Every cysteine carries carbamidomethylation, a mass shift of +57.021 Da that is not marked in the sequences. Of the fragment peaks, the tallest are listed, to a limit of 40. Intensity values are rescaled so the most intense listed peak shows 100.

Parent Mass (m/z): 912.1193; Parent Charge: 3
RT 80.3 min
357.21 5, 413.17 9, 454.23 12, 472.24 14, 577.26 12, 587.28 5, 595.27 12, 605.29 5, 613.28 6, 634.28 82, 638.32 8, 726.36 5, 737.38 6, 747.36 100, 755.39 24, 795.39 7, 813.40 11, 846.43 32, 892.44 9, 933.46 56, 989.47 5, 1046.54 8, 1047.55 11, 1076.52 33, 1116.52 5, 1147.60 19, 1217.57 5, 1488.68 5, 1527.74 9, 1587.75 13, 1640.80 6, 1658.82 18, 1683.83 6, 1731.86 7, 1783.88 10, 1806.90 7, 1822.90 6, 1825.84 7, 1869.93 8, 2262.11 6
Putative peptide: VDAVSPSVSYAPGEEVTLSVIGDSEAR
ID confidence: 90%
Close rivals: nothing close
PTMs: none; Formula: C117H188N30O45; Monoisotopic mass: 2733.3345 Da; Error: +0.6 ppm; Explained intensity: 79%; Backbone bonds with an ion: 11 of 26; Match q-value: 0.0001; Protein: Complement C3 (LOC115208541, A0A674BNZ7)
Fragment ions: 577.26 y5, 634.28 y6, 747.36 y7, 846.43 y8, 933.46 y9, 1046.54 y10, 1147.60 y11, 1658.82 y16, 472.24 b5, 755.39 b8, 1076.52 b11, 1488.68 b15, 1587.75 b16, 1640.80 y16-H2O, 454.23 b5-H2O, 638.32 b7-H2O, 737.38 b8-H2O, 1783.88 b18-H2O, 357.21 internal SVIG, 413.17 internal PGEE, 605.29 internal PSVSYA, 613.28 internal PGEEVT

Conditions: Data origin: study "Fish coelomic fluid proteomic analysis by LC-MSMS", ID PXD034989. Protein cleavage by trypsin. Instrument: timsTOF Pro.